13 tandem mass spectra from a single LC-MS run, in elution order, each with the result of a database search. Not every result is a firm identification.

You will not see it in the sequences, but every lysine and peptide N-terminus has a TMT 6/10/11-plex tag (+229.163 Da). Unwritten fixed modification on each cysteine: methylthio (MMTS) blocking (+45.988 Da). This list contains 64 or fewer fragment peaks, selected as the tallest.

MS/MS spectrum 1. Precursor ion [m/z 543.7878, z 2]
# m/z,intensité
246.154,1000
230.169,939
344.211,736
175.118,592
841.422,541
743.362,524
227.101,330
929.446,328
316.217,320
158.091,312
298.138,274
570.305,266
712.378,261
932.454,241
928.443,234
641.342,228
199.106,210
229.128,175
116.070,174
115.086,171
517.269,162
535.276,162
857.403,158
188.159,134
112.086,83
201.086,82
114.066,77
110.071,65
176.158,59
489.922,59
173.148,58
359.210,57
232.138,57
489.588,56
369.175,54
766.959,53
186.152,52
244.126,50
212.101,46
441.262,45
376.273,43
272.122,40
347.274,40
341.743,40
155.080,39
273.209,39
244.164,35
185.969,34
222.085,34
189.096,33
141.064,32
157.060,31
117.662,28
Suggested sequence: NPEAAEAR (confident, 99%)
Modified residues: only the fixed ones
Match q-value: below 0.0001
Labelled peaks:
| m/z | ion |
|---|---|
| 112.086 | imm. R-NH3 |
| 158.091 | y1-NH3 |
| 175.118 | y1 |
| 199.106 | PE-CO internal |
| 201.086 | EA internal |
| 227.101 | PE internal |
| 229.128 | y2-NH3 |
| 230.169 | whole tag |
| 246.154 | y2 |
| 272.122 | EAA internal |
| 298.138 | PEA internal |
| 316.217 | a1 |
| 344.211 | b1 |
| 369.175 | PEAA internal |
| 441.262 | b2 |
| 517.269 | y5 |
| 535.276 | precursor-NH3++ |
| 570.305 | b3 |
| 641.342 | b4 |
| 712.378 | b5 |
| 743.362 | y7 |
| 841.422 | b6 |

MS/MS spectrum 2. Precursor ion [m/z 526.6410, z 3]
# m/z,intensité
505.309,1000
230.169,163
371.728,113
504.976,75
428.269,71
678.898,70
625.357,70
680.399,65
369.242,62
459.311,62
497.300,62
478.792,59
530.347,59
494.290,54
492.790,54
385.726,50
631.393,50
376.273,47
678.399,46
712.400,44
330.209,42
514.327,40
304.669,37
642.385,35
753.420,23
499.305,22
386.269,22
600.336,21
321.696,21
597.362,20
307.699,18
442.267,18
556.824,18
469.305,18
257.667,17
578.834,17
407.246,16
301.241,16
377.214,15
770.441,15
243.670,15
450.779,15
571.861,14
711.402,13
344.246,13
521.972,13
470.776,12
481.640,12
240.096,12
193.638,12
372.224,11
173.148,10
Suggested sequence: RQQQLTAM(ox)K (confident, 99%)
Modified residues: oxidation on M8
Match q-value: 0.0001
Labelled peaks:
| m/z | ion |
|---|---|
| 193.638 | b1++ |
| 230.169 | whole tag |
| 257.667 | b2++ |
| 321.696 | b3++ |
| 376.273 | y1 |
| 377.214 | b4-NH3++ |
| 385.726 | b4++ |
| 386.269 | b1 |
| 442.267 | b5++ |
| 459.311 | y2-CH4SO |
| 492.790 | b6++ |
| 497.300 | b2-NH3 |
| 505.309 | precursor-CH4SO+++ |
| 514.327 | b2 |
| 530.347 | y3-CH4SO |
| 625.357 | b3-NH3 |
| 631.393 | y4-CH4SO |
| 642.385 | b3 |
| 753.420 | b4-NH3 |
| 770.441 | b4 |

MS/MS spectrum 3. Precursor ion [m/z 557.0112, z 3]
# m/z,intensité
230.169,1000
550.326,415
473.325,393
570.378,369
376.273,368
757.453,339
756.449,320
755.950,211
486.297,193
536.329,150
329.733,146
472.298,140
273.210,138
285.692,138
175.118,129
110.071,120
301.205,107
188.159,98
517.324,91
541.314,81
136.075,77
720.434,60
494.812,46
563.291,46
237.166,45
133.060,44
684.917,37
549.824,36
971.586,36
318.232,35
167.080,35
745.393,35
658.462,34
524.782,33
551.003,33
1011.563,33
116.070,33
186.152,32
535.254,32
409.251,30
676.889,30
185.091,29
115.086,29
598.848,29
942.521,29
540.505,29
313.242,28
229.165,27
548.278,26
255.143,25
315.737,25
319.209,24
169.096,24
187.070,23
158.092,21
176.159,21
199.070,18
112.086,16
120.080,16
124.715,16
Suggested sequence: AKPSEQPPK (confident, 99%)
Modified residues: only the fixed ones
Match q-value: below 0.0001
Labelled peaks:
| m/z | ion |
|---|---|
| 167.080 | PS-H2O internal |
| 185.091 | PS internal |
| 230.169 | whole tag |
| 237.166 | y2++ |
| 273.210 | a1 |
| 285.692 | y3++ |
| 301.205 | b1 |
| 329.733 | b2++ |
| 376.273 | y1 |
| 473.325 | y2 |
| 486.297 | b5++ |
| 550.326 | b6++ |
| 551.003 | precursor-H2O+++ |
| 570.378 | y3 |
| 598.848 | b7++ |
| 658.462 | b2 |
| 684.917 | y8++ |
| 971.586 | b5 |
| 1011.563 | y7 |

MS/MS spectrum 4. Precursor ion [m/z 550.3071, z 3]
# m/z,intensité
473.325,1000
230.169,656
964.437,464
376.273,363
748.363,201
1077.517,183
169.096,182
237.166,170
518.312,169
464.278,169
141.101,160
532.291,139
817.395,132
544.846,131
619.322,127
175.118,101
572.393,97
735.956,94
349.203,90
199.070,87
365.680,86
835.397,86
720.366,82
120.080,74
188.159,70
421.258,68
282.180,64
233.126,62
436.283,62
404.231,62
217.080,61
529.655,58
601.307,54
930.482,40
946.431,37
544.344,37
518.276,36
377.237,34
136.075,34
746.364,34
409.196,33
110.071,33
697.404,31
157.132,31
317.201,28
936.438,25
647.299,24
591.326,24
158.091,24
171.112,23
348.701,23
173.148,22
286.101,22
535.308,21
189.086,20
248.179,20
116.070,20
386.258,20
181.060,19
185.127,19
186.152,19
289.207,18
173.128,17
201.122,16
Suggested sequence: SSQSESEIVPK (confident, 99%)
Modified residues: only the fixed ones
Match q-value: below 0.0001
Labelled peaks:
| m/z | ion |
|---|---|
| 189.086 | SE-CO internal |
| 199.070 | SE-H2O internal |
| 217.080 | SE internal |
| 230.169 | whole tag |
| 237.166 | y2++ |
| 289.207 | a1 |
| 317.201 | b1 |
| 376.273 | y1 |
| 404.231 | b2 |
| 473.325 | y2 |
| 532.291 | b3 |
| 572.393 | y3 |
| 591.326 | a4 |
| 601.307 | b4-H2O |
| 619.322 | b4 |
| 720.366 | a5 |
| 748.363 | b5 |
| 835.397 | b6 |
| 936.438 | a7 |
| 946.431 | b7-H2O |
| 964.437 | b7 |
| 1077.517 | b8 |

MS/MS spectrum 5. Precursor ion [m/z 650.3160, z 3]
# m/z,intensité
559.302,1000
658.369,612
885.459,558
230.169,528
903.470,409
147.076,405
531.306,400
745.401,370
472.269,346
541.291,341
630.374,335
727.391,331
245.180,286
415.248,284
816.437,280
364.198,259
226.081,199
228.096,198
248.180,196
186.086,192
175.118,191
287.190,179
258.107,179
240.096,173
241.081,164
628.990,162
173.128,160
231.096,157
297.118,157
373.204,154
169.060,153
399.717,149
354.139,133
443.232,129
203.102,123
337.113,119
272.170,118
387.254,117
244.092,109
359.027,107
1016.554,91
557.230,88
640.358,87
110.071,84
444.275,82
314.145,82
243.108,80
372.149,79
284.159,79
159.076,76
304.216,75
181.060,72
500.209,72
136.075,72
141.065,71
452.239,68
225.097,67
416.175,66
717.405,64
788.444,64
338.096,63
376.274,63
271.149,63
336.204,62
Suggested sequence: GQGSVSASITEGQQNEQ (confident, 99%)
Modified residues: only the fixed ones
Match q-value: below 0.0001
Labelled peaks:
| m/z | ion |
|---|---|
| 141.065 | SA-H2O internal |
| 147.076 | y1 |
| 159.076 | SA internal |
| 186.086 | QG internal |
| 203.102 | TE-CO internal |
| 226.081 | NE-H2O internal |
| 230.169 | whole tag |
| 231.096 | TE internal |
| 243.108 | QN internal |
| 244.092 | NE internal |
| 258.107 | y2-H2O |
| 287.190 | b1 |
| 314.145 | GQQ internal |
| 372.149 | y3-H2O |
| 373.204 | ASIT internal |
| 387.254 | a2 |
| 415.248 | b2 |
| 416.175 | TEGQ internal |
| 444.275 | a3 |
| 472.269 | b3 |
| 500.209 | y4-H2O |
| 531.306 | a4 |
| 541.291 | b4-H2O |
| 559.302 | b4 |
| 630.374 | a5 |
| 640.358 | b5-H2O |
| 658.369 | b5 |
| 717.405 | a6 |
| 727.391 | b6-H2O |
| 745.401 | b6 |
| 788.444 | a7 |
| 816.437 | b7 |
| 885.459 | b8-H2O |
| 903.470 | b8 |
| 1016.554 | b9 |

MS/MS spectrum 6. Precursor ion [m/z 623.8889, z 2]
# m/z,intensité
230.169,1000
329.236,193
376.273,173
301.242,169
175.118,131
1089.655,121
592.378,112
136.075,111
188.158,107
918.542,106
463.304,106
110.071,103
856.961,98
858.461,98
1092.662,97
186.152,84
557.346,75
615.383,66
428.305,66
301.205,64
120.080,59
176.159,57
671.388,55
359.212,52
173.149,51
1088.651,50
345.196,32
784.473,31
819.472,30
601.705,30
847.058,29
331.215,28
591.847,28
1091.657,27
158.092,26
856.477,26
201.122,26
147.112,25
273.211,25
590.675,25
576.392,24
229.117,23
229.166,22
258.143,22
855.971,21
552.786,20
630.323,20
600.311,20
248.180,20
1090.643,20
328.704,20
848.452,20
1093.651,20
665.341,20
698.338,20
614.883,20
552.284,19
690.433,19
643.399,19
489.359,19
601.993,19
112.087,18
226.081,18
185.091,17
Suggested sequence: VVENISK (confident, 99%)
Modified residues: only the fixed ones
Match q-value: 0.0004
Labelled peaks:
| m/z | ion |
|---|---|
| 230.169 | whole tag |
| 301.242 | a1 |
| 329.236 | b1 |
| 376.273 | y1 |
| 428.305 | b2 |
| 463.304 | y2 |
| 557.346 | b3 |
| 576.392 | y3 |
| 614.883 | precursor-H2O++ |
| 671.388 | b4 |
| 690.433 | y4 |
| 784.473 | b5 |
| 819.472 | y5 |
| 918.542 | y6 |

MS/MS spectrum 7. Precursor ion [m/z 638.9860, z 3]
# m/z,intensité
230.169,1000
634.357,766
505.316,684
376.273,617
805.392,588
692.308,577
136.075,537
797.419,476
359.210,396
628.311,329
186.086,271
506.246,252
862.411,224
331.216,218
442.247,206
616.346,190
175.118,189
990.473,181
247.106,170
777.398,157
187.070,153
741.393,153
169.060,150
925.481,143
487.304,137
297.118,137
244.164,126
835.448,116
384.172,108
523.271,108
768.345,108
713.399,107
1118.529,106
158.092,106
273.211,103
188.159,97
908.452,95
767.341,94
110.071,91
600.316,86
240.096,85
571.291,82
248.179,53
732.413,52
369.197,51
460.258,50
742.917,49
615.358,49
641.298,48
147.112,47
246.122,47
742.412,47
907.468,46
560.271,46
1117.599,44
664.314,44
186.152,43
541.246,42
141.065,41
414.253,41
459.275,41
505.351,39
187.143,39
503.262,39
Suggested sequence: EM(ox)EGLGQQYEEK (confident, 99%)
Modified residues: oxidation on M2
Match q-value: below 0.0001
Labelled peaks:
| m/z | ion |
|---|---|
| 136.075 | imm. Y |
| 158.092 | GQ-CO internal |
| 169.060 | EG-H2O internal |
| 186.086 | GQ internal |
| 187.070 | EG internal |
| 230.169 | whole tag |
| 331.216 | a1 |
| 359.210 | b1 |
| 376.273 | y1 |
| 442.247 | b2-CH4SO |
| 487.304 | y2-H2O |
| 505.316 | y2 |
| 506.246 | b2 |
| 571.291 | b3-CH4SO |
| 616.346 | y3-H2O |
| 628.311 | b4-CH4SO |
| 634.357 | y3 |
| 664.314 | a4 |
| 692.308 | b4 |
| 741.393 | b5-CH4SO |
| 777.398 | a5 |
| 797.419 | y4 |
| 805.392 | b5 |
| 862.411 | b6 |
| 907.468 | y5-H2O |
| 908.452 | y5-NH3 |
| 925.481 | y5 |
| 990.473 | b7 |
| 1118.529 | b8 |

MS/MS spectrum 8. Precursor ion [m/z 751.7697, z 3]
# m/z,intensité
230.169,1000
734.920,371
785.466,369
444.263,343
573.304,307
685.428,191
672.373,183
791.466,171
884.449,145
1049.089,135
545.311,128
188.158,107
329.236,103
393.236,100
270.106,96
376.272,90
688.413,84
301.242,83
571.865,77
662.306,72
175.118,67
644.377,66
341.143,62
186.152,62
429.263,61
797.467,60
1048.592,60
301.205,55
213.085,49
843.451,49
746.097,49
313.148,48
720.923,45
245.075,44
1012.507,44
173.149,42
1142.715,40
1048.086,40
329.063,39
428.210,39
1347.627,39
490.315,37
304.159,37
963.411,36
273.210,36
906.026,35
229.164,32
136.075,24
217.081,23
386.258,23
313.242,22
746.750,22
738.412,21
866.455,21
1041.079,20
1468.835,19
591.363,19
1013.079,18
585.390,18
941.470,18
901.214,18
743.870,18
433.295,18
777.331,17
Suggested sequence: VDEVPDGAVKPPTNK (confident, 99%)
Modified residues: only the fixed ones
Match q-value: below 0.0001
Labelled peaks:
| m/z | ion |
|---|---|
| 213.085 | PD internal |
| 217.081 | DE-CO internal |
| 230.169 | whole tag |
| 245.075 | DE internal |
| 270.106 | PDG internal |
| 301.242 | a1 |
| 313.148 | PTN internal |
| 329.236 | b1 |
| 341.143 | PDGA internal |
| 376.272 | y1 |
| 393.236 | y5++ |
| 444.263 | b2 |
| 490.315 | y2 |
| 545.311 | a3 |
| 571.865 | y6++ |
| 573.304 | b3 |
| 585.390 | GAVK internal |
| 591.363 | y3 |
| 644.377 | a4 |
| 672.373 | b4 |
| 685.428 | y9++ |
| 688.413 | y4 |
| 734.920 | b10++ |
| 746.097 | precursor-NH3+++ |
| 785.466 | y5 |
| 791.466 | y11++ |
| 797.467 | PDGAVK internal |
| 884.449 | b6 |
| 941.470 | b7 |
| 1012.507 | b8 |
| 1142.715 | y6 |
| 1468.835 | b10 |

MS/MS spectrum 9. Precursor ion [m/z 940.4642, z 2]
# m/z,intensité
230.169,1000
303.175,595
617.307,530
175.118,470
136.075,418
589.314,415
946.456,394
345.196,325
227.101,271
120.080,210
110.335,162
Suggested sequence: DSGQLTDEYLPEQR (probable, 90%)
Modified residues: only the fixed ones
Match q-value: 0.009
Labelled peaks:
| m/z | ion |
|---|---|
| 136.075 | imm. Y |
| 175.118 | y1 |
| 227.101 | PE internal |
| 230.169 | whole tag |
| 303.175 | y2 |
| 345.196 | b1 |
| 589.314 | a4 |
| 617.307 | b4 |
| 946.456 | b7 |

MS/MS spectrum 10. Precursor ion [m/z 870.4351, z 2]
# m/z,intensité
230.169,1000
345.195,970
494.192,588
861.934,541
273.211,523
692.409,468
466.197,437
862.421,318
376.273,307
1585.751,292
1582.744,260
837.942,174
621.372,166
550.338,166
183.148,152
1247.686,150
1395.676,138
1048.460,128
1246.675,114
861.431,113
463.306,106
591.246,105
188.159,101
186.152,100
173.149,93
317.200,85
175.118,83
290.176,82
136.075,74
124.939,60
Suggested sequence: DCPLNTEAASSK (confident, 99%)
Modified residues: only the fixed ones
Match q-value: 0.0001
Labelled peaks:
| m/z | ion |
|---|---|
| 230.169 | whole tag |
| 317.200 | a1 |
| 345.195 | b1 |
| 376.273 | y1 |
| 463.306 | y2 |
| 466.197 | a2 |
| 494.192 | b2 |
| 550.338 | y3 |
| 591.246 | b3 |
| 621.372 | y4 |
| 692.409 | y5 |
| 861.431 | precursor-H2O++ |
| 1048.460 | b7 |
| 1246.675 | y10 |
| 1247.686 | y10 isotope |
| 1395.676 | y11 |

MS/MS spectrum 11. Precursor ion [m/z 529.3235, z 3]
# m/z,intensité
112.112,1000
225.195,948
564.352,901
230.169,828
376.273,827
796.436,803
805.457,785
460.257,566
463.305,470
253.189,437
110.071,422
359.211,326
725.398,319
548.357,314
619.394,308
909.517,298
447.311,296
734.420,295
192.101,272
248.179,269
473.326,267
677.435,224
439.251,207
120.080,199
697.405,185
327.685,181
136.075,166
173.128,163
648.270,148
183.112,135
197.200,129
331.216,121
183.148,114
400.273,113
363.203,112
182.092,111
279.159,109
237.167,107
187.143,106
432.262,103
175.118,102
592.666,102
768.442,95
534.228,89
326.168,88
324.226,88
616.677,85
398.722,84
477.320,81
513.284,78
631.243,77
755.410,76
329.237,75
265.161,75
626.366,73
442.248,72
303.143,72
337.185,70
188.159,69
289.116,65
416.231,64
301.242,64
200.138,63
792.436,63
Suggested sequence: ETPPAALITSK (confident, 99%)
Modified residues: only the fixed ones
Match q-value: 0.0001
Labelled peaks:
| m/z | ion |
|---|---|
| 230.169 | whole tag |
| 331.216 | a1 |
| 337.185 | PPAA internal |
| 359.211 | b1 |
| 376.273 | y1 |
| 432.262 | a2 |
| 442.248 | b2-H2O |
| 460.257 | b2 |
| 463.305 | y2 |
| 564.352 | y3 |
| 677.435 | y4 |
| 697.405 | a5 |
| 725.398 | b5 |
| 768.442 | a6 |
| 796.436 | b6 |
| 909.517 | b7 |

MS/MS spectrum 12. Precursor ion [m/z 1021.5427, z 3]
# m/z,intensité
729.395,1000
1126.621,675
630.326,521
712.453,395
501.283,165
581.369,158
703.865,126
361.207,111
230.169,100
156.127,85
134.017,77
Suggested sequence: AAEEVPPPSEGLTSAATVPESTPPAAK (possible, 60%)
Labelled peaks:
| m/z | ion |
|---|---|
| 230.169 | whole tag |
| 501.283 | b3 |
| 630.326 | b4 |
| 712.453 | y5 |
| 729.395 | b5 |
| 1126.621 | y9 |

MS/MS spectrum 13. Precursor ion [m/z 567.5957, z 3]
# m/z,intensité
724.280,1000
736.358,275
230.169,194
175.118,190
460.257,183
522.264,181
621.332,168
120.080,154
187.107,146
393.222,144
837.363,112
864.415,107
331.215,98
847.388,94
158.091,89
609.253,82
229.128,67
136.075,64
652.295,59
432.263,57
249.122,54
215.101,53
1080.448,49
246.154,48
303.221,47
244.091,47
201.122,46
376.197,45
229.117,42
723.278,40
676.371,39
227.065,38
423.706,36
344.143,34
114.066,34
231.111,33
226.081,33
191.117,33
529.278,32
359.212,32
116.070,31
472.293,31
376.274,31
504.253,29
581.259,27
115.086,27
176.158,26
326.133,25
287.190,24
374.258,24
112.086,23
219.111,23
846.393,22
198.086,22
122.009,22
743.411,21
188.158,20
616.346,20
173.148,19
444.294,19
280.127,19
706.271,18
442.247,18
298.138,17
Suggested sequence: TECDIQDVEFAR (confident, 99%)
Modified residues: only the fixed ones
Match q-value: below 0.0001
Labelled peaks:
| m/z | ion |
|---|---|
| 112.086 | imm. R-NH3 |
| 120.080 | imm. F |
| 158.091 | y1-NH3 |
| 175.118 | y1 |
| 187.107 | DV-CO internal |
| 191.117 | FA-CO internal |
| 201.122 | DI-CO internal |
| 215.101 | DV internal |
| 219.111 | FA internal |
| 229.117 | DI internal |
| 229.128 | y2-NH3 |
| 230.169 | whole tag |
| 244.091 | QD internal |
| 246.154 | y2 |
| 303.221 | a1 |
| 326.133 | DVE-H2O internal |
| 331.215 | b1 |
| 344.143 | DVE internal |
| 376.197 | y3-NH3 |
| 393.222 | y3 |
| 423.706 | y7-H2O++ |
| 432.263 | a2 |
| 442.247 | b2-H2O |
| 460.257 | b2 |
| 504.253 | y4-H2O |
| 522.264 | y4 |
| 581.259 | a3 |
| 609.253 | b3 |
| 621.332 | y5 |
| 706.271 | b4-H2O |
| 724.280 | b4 |
| 736.358 | y6 |
| 837.363 | b5 |
| 847.388 | y7-NH3 |
| 864.415 | y7 |
| 1080.448 | b7 |

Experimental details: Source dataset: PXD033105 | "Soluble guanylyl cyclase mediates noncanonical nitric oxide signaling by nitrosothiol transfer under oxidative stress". The study's record names Mus musculus and Rattus norvegicus. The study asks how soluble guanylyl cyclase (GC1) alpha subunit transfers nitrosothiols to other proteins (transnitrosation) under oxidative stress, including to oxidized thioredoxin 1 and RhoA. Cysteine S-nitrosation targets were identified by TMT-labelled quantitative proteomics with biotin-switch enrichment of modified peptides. The proteins were cleaved with trypsin. Run on Q Exactive HF.